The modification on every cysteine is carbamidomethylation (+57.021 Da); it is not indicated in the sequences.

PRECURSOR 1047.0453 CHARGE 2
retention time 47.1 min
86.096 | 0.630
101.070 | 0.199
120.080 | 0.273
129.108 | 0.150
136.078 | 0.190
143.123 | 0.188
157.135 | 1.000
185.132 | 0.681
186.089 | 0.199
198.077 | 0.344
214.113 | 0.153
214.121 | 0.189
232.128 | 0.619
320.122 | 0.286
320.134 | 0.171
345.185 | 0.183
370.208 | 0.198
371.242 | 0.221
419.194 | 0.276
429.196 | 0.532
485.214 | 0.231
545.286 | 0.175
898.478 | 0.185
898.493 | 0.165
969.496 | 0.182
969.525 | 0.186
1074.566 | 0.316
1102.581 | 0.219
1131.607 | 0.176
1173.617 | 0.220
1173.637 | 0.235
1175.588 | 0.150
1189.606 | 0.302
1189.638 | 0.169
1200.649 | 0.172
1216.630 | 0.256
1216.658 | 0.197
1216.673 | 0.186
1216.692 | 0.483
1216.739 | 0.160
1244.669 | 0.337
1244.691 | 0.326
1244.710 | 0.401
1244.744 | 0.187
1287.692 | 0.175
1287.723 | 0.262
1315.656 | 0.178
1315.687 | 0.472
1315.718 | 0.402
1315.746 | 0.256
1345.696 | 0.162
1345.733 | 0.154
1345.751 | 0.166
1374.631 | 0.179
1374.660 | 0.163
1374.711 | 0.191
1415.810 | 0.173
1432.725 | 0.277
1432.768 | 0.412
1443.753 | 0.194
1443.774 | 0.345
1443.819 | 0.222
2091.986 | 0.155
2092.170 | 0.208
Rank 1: AIGQGYASGLRGIAQDFGVNV (confidence 99%)
Elemental formula: C92H145N27O29
Theoretical neutral mass: 2092.0702 Da
Matched intensity: 42%
Cleavages seen: 10 of 20
Residues the ladder does not order: A1-I2, G3-Q4, G5-A7, G9-R11, D16-V19, N20-V21
Peak assignments:
86.096 | 0.630 <imm. L/I>
101.070 | 0.199 <imm. Q>
120.080 | 0.273 <imm. F>
129.108 | 0.150 <unknown>
136.078 | 0.190 <imm. Y>
143.123 | 0.188 <unknown>
157.135 | 1.000 <a2>
185.132 | 0.681 <b2>
186.089 | 0.199 <unknown>
198.077 | 0.344 <unknown>
214.113 | 0.153 <unknown>
214.121 | 0.189 <y2-H2O>
232.128 | 0.619 <y2>
320.122 | 0.286 <unknown>
320.134 | 0.171 <unknown>
345.185 | 0.183 <unknown>
370.208 | 0.198 <b4>
371.242 | 0.221 <unknown>
419.194 | 0.276 <DFGV internal>
429.196 | 0.532 <unknown>
485.214 | 0.231 <unknown>
545.286 | 0.175 <unknown>
898.478 | 0.185 <unknown>
898.493 | 0.165 <unknown>
969.496 | 0.182 <unknown>
969.525 | 0.186 <unknown>
1074.566 | 0.316 <b11>
1102.581 | 0.219 <unknown>
1131.607 | 0.176 <b12>
1173.617 | 0.220 <unknown>
1173.637 | 0.235 <unknown>
1175.588 | 0.150 <unknown>
1189.606 | 0.302 <unknown>
1189.638 | 0.169 <unknown>
1200.649 | 0.172 <unknown>
1216.630 | 0.256 <unknown>
1216.658 | 0.197 <unknown>
1216.673 | 0.186 <unknown>
1216.692 | 0.483 <a13>
1216.739 | 0.160 <unknown>
1244.669 | 0.337 <b13>
1244.691 | 0.326 <unknown>
1244.710 | 0.401 <unknown>
1244.744 | 0.187 <unknown>
1287.692 | 0.175 <unknown>
1287.723 | 0.262 <a14>
1315.656 | 0.178 <unknown>
1315.687 | 0.472 <unknown>
1315.718 | 0.402 <b14>
1315.746 | 0.256 <unknown>
1345.696 | 0.162 <unknown>
1345.733 | 0.154 <y13>
1345.751 | 0.166 <unknown>
1374.631 | 0.179 <unknown>
1374.660 | 0.163 <unknown>
1374.711 | 0.191 <unknown>
1415.810 | 0.173 <unknown>
1432.725 | 0.277 <unknown>
1432.768 | 0.412 <y14>
1443.753 | 0.194 <unknown>
1443.774 | 0.345 <b15>
1443.819 | 0.222 <unknown>
2091.986 | 0.155 <unknown>
2092.170 | 0.208 <unknown>

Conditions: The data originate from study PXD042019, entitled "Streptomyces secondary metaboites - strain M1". The origin of the sample is Streptomyces globisporus. A Streptomyces globisporus isolate (strain M1) from the rhizosphere of a traditional medicinal plant was characterised as a source of antimicrobial secondary metabolites. Its intracellular proteome from mycelium of a three-day broth culture was profiled by a single label-free shotgun proteomics run. Sample details: strain: M1 (rhizosphere isolate); material: mycelium (intracellular proteins); time: 3 days; extract: tryptic/Lys-C peptides of TCA-precipitated protein. Proteins were digested with trypsin. Which instrument? TripleTOF 5600.